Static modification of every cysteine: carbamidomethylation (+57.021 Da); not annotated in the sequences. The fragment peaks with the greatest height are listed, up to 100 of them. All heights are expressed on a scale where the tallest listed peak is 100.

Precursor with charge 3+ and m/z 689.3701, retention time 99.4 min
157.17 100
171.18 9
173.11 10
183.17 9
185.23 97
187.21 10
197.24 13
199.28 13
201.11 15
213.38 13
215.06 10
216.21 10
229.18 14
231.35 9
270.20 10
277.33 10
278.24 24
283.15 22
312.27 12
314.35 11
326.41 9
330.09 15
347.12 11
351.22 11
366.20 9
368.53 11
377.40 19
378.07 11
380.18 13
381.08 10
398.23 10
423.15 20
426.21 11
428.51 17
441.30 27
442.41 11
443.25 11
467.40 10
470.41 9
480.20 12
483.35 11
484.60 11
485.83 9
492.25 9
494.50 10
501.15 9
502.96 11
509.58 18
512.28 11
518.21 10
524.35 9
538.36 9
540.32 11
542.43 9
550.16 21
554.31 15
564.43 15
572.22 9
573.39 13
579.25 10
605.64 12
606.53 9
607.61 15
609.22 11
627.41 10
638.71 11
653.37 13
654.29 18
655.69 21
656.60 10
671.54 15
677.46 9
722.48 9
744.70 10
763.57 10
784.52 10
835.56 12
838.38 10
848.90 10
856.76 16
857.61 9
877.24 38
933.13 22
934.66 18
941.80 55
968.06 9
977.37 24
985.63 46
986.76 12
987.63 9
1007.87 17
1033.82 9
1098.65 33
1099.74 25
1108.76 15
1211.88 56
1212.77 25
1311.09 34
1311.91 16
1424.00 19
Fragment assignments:
- y2+ +MK, 278.24
- y3+ +V, 377.40
- y4+ +D, 492.25
- y5+ +L, 605.64
- y7+ +HN, 856.76
- y8+ +E, 985.63
- y9+ +I, 1098.65
- y9++, 550.16
- y10+ +I, 1211.88
- y11+ +V, 1311.09
- y12+ +L, 1424.00
- y15++ +GNT, 848.90
- y16++ +G, 877.24
- y17++ +E, 941.80
- y18++ +A, 977.37
- b2+ +LA, 185.23
- b3+ +E, 314.35
- b6+ +GGN, 542.43
- b6-H2O+, 524.35
- a2+, 157.17
- b9++ or b5+, 428.51
- y7+ 13C, 857.61
- y8+ 13C, 986.76
- y9+ 13C, 1099.74
- y10+ 13C, 1212.77
- y11+ 13C, 1311.91
Ranking:
- LAEGGNTLVIIEHNLDVMK, probability 0.99
PTMs: none | Monoisotopic mass: 2065.0878 Da | Bond coverage: 15 of 18 | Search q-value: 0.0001 | Species: Deinococcus radiodurans | Stretches of unproven order: G5-N6, H13-N14, M18-K19

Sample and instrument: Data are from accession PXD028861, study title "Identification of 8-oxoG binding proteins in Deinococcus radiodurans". The sample material stems from Deinococcus radiodurans R1 = ATCC 13939 = DSM 20539. Protease used: trypsin. The peptide ions were fragmented by HCD. Fragment tolerance: 0.5 m/z.